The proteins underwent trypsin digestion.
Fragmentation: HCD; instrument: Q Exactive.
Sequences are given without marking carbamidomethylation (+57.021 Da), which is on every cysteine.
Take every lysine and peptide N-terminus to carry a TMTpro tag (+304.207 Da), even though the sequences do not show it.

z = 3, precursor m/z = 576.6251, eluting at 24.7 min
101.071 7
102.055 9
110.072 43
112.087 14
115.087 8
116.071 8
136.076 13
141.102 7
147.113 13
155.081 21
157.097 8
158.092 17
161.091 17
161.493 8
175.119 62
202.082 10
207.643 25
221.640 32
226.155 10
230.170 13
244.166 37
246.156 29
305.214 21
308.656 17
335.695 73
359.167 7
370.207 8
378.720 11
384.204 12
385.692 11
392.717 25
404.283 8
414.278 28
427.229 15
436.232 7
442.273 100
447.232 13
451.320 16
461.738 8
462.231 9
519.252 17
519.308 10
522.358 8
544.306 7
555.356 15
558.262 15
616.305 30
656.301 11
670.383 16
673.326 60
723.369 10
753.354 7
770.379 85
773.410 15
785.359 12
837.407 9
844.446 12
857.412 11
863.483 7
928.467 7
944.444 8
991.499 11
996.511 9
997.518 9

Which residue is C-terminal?
Arginine, R.

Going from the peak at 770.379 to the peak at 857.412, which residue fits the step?
A gap of 87.033 fits serine (S), residue mass 87.032.

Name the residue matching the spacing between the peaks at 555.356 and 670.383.
The spacing comes out at 115.027. That corresponds to aspartate (D), residue mass 115.027.

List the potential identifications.
HLDNSSPGPGSEAR
How sure: confident
Could also be: -

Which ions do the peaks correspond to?
102.055 (immonium E); 110.072 (immonium H); 112.087 (immonium R-NH3); 155.081 (int. PG); 158.092 (y(1)-NH3+); 175.119 (y(1)+); 202.082 (int. NS); 221.640 (b(1)++); 246.156 (y(2)+); 305.214 (whole tag); 308.656 (y(6)++); 335.695 (b(3)++); 384.204 (b(4)-NH3++); 385.692 (y(8)++); 392.717 (b(4)++); 414.278 (a(1)+); 427.229 (b(5)-H2O++); 436.232 (b(5)++); 442.273 (b(1)+); 462.231 (y(4)+); 519.252 (y(5)+); 555.356 (b(2)+); 616.305 (y(6)+); 656.301 (y(7)-NH3+); 670.383 (b(3)+); 673.326 (y(7)+); 753.354 (y(8)-NH3+); 770.379 (y(8)+); 857.412 (y(9)+); 944.444 (y(10)+)

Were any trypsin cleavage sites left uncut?
No.

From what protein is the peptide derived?
Ataxin-2-like protein (ATXN2L, Q8WWM7), residues 386 to 399.

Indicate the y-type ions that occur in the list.
y1, y2, y4, y5, y6, y7, y8, y9 and y10.

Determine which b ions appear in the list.
b1, b2, b3, b4 and b5.